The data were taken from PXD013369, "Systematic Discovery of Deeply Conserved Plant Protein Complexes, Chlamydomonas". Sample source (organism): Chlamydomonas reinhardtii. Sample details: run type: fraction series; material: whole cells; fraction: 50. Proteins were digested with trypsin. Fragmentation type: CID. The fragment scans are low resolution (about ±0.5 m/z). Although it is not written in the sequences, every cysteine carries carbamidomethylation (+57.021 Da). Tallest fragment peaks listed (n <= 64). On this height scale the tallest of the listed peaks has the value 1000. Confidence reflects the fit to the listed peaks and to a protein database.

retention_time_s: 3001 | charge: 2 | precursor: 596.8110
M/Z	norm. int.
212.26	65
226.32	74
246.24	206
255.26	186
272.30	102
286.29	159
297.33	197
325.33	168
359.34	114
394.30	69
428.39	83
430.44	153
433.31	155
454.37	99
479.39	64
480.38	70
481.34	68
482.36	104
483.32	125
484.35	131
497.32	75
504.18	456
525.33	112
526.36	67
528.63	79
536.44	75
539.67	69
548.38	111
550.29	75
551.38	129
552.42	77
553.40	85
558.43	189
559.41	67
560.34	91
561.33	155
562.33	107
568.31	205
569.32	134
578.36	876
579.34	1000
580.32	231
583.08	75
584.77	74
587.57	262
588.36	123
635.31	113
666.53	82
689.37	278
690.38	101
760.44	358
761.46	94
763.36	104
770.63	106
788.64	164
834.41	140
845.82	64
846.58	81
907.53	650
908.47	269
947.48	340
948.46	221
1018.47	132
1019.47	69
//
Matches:
- DAVFAMQALAR: 99%
PTMs: none; Monoisotopic mass: 1191.6070 Da; Precursor mass error: +0.4 ppm; Explained intensity: 42%; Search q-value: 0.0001; Organism: Chlamydomonas reinhardtii
Identified fragments:
* 246.24 = y2
* 359.34 = y3
* 430.44 = y4
* 558.43 = y5
* 689.37 = y6
* 760.44 = y7
* 907.53 = y8
* 454.37 = y8++
* 539.67 = y10++
* 286.29 = b3
* 433.31 = b4
* 635.31 = b6
* 763.36 = b7
* 834.41 = b8
* 947.48 = b9
* 1018.47 = b10
* 504.18 = b5 or y9++
* 559.41 = y5 isotope
* 690.38 = y6 isotope
* 761.46 = y7 isotope
* 908.47 = y8 isotope
* 948.46 = b9 isotope
* 1019.47 = b10 isotope